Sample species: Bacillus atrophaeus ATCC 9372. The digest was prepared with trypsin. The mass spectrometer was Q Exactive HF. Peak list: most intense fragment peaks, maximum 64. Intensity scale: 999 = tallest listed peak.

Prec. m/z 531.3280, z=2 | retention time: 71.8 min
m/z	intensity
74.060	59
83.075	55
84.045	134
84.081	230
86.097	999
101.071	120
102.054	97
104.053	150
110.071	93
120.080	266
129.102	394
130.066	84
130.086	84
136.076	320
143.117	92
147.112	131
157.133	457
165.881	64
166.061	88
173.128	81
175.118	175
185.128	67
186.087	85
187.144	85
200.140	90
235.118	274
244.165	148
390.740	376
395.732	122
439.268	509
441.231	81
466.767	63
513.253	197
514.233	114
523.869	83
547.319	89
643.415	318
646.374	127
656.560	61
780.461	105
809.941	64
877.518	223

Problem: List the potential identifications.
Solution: {"AIPHLEIIR": "95%"}

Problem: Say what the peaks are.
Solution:
imm E-H2O 84.045
imm L/I 86.097
imm E 102.054
imm H 110.071
a2 157.133
y1 175.118
b2 185.128
int PH 235.118
y6²⁺ 390.740
y7²⁺ 439.268
y5 643.415
y6 780.461
y7 877.518

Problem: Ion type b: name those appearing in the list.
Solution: b2.

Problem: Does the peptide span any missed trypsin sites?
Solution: None present.

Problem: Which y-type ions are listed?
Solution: y1, y5, y6 and y7.

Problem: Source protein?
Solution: L-lysine 2,3-aminomutase (BATR1942_08565, A0ABM5LXL8), residues 199 to 207.